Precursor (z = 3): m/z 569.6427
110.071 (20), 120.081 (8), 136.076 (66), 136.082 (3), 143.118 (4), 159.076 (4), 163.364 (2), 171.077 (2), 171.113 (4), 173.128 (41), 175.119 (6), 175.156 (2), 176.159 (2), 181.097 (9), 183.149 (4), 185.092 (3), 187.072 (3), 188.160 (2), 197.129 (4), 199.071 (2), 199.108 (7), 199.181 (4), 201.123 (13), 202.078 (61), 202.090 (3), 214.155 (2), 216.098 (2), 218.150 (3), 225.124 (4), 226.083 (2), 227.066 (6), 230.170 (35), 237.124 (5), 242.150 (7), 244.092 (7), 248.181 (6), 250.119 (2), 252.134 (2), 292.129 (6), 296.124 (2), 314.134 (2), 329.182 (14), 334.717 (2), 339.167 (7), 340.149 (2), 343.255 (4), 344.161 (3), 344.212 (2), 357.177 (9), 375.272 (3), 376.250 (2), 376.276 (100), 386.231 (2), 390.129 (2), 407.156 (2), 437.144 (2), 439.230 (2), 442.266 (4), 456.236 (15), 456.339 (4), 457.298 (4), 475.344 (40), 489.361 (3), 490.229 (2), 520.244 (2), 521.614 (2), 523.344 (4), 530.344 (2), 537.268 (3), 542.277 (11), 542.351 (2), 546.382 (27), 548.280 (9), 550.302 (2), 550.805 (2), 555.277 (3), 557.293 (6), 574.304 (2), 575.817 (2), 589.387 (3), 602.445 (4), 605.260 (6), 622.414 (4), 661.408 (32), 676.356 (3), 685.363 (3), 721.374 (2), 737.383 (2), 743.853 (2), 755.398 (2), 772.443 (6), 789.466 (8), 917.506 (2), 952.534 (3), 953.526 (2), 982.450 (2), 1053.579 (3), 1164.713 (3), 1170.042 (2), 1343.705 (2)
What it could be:
1) SLQLDPTYQDAVK(+229.16) | 0.99
Modified residues: a TMT 6/10/11-plex tag on K13
Molecular formula: C73[13C]4H124N17[15N]O25
Neutral mass: 1705.906 Da
Stretches of unproven order: S1-L2
Fragment ions: 136.076 -> imm(Y) | 143.118 -> int AV-CO | 159.076 -> int DA-CO | 171.113 -> int AV | 173.128 -> a2 | 181.097 -> int PT-H2O | 187.072 -> int DA | 199.108 -> int PT | 201.123 -> b2 | 214.155 -> int LQ-CO | 216.098 -> int QD-CO | 230.170 -> intact tag | 242.150 -> int LQ | 244.092 -> int QD | 292.129 -> int YQ | 296.124 -> int DPT-H2O | 314.134 -> int DPT | 329.182 -> b3 | 357.177 -> int QLD | 376.276 -> y1 | 386.231 -> y5-H2O²⁺ | 407.156 -> int YQD | 442.266 -> b4 | 475.344 -> y2 | 490.229 -> int PTYQ | 546.382 -> y3 | 557.293 -> b5 | 575.817 -> y8²⁺ | 605.260 -> int PTYQD | 661.408 -> y4 | 737.383 -> b7-H2O | 755.398 -> b7 | 772.443 -> y5-NH3 | 789.466 -> y5 | 952.534 -> y6 | 1053.579 -> y7

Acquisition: The material is from Chryseobacterium sp. P567. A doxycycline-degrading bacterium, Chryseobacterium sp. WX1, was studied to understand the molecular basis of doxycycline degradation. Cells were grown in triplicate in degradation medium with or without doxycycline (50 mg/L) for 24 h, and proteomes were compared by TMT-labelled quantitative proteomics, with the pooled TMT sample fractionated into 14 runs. The sample: strain: WX1; material: cells; time: 24 h; medium: doxycycline degradation medium. Proteins were cut into peptides with trypsin. Spectra were recorded on Orbitrap Exploris 480 using HCD fragmentation.